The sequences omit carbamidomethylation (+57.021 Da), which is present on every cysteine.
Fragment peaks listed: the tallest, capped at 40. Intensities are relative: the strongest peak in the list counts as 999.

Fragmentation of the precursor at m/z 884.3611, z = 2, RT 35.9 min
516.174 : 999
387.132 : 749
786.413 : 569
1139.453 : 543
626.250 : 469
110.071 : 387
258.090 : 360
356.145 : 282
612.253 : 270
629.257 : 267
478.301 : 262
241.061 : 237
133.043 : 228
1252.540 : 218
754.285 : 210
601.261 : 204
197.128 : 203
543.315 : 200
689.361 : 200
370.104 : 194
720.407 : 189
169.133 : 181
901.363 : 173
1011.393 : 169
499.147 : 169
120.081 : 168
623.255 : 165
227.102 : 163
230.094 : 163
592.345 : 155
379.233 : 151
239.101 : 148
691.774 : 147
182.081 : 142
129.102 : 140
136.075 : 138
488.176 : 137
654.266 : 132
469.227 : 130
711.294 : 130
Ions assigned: 182.081: y1, 239.101: y2, 654.266: y5, 711.294: y6, 1011.393: y9, 1139.453: y11, 1252.540: y12, 258.090: b2, 387.132: b3, 516.174: b4, 629.257: b5, 626.250: b12²⁺, 691.774: b13²⁺, 133.043: a1, 230.094: a2, 488.176: a4, 601.261: a5, 227.102: internal PE, 356.145: internal PEE, 469.227: internal PEEI, 110.071: imm H, 120.081: imm F, 136.075: imm Y
Call: CPEEIGAGDQGHMFGY [0.99]
Modifications: only the fixed ones | Calculated mass: 1766.7029 Da | Precursor mass error: +2.7 ppm | Explained intensity: 64% | Bond coverage: 11 of 15 | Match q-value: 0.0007 | Measured neutral mass: 1766.708 Da | Residues whose order the peaks leave open: C1-P2, G6-A7, G8-Q10

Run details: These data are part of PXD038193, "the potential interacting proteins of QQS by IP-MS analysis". Sample source (organism): Arabidopsis thaliana. Anthers at flower stages 12-15 were collected; proteins were immunoprecipitated via the FLAG or GFP tag and analysed by LC-MS/MS on an LTQ instrument. Recorded for this sample: material: anthers; time: flower stage 12-15; genotype: QQS overexpression (35S:QQS-Flag); extract: anti-FLAG immunoprecipitation. The digest was prepared with trypsin. Run on LTQ, fragmented with HCD.